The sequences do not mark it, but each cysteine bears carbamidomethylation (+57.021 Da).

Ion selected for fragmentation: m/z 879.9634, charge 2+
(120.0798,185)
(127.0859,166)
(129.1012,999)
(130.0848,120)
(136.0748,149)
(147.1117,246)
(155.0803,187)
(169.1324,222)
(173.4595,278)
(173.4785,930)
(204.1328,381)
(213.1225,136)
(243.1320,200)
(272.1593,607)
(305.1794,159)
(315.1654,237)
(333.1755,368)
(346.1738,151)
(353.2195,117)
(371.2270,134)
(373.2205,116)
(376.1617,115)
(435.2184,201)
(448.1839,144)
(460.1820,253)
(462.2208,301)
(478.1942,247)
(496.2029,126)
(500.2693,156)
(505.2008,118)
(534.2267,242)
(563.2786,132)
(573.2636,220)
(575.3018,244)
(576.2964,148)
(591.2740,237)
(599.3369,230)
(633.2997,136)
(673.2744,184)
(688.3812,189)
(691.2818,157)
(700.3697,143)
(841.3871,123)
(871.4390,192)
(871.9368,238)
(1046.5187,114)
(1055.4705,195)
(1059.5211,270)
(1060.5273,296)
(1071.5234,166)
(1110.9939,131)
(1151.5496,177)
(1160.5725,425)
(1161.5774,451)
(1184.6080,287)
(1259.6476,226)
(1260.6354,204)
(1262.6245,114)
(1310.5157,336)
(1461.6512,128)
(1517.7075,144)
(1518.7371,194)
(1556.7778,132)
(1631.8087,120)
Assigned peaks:
y1-18	129.1012
y11 13C	1161.5774
y11	1160.5725
y2	204.1328
y3	333.1755
y4	462.2208
y10 13C	1060.5273
b11	1184.6080
y10	1059.5211
y1	147.1117
y5	575.3018
y3-18	315.1654
b5	599.3369
y12	1259.6476
b8	871.4390
y6	688.3812
b10	1071.5234
b4	500.2693
y14	1517.7075
b3	371.2270
y1-17	130.0848
b3-18	353.2195
Candidate: KLEEVTGNAELLEEGK (0.99)
Modified residues: none
Formula: C75H127N19O29
Calculated mass: 1757.9047 Da
Explained intensity: 42%
Bonds covered: 12 of 15
Protein: Myosin-11-like isoform X1 (ROHU_015601, A0A498NNZ3)
Organism: Labeo rohita
Measured neutral mass: 1757.912 Da
Stretches of unproven order: K1-L2, G7-N8, A9-E10

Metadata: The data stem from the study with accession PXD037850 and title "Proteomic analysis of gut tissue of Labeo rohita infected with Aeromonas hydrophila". The sample comes from Labeo rohita. Conditions of this sample: material: intestine tissue; treatment: vehicle (PBS injection); time: 48 hours post infection. The protease here was trypsin. Acquisition: HCD on Orbitrap Fusion.